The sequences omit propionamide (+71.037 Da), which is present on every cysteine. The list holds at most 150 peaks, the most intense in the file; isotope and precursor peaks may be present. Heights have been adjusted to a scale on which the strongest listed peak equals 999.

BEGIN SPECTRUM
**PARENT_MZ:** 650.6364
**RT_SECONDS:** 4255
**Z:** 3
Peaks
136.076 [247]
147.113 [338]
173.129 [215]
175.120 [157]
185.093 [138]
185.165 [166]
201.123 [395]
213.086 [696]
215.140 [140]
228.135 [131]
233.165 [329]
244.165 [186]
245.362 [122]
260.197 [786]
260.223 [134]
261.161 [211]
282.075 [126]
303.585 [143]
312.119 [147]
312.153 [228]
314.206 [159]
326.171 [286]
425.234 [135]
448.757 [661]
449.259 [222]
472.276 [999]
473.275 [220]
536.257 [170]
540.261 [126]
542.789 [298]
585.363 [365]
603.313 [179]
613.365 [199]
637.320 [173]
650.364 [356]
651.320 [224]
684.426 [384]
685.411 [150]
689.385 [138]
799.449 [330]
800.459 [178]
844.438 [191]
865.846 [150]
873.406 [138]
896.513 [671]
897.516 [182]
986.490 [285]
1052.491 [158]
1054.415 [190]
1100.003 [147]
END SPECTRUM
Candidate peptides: {"FLQM[Oxidation]CNDDPDVLPDLK": 0.99}
Elemental formula: C84H132N20O29S2; Error: -1.9 ppm; Intensity explained: 59%; Backbone bonds with an ion: 9 of 15; Measured neutral mass: 1948.887 Da
Fragment ions:
mz,ion
147.113,y1
260.197,y2
472.276,y4
585.363,y5
684.426,y6
799.449,y7
896.513,y8
448.757,y8²⁺
261.161,b2
536.257,b4
1054.415,b8
233.165,a2
185.093,internal DP-CO
213.086,internal DP
312.153,internal PDV
326.171,internal LPD
637.320,internal PDVLPD
449.259,y8²⁺ 13C
473.275,y4 13C
800.459,y7 13C
897.516,y8 13C

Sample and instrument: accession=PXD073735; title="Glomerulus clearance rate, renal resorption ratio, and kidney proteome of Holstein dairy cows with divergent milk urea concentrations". Sample organism: Bos taurus. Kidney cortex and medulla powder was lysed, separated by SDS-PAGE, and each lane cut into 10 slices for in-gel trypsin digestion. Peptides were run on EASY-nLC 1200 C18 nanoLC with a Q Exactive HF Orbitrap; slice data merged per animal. The sample: strain: German Holstein; material: kidney cortex and medulla; medium: total mixed ration, 15% crude protein. Digestion of the proteins employed trypsin. MS instrument: Q Exactive HF.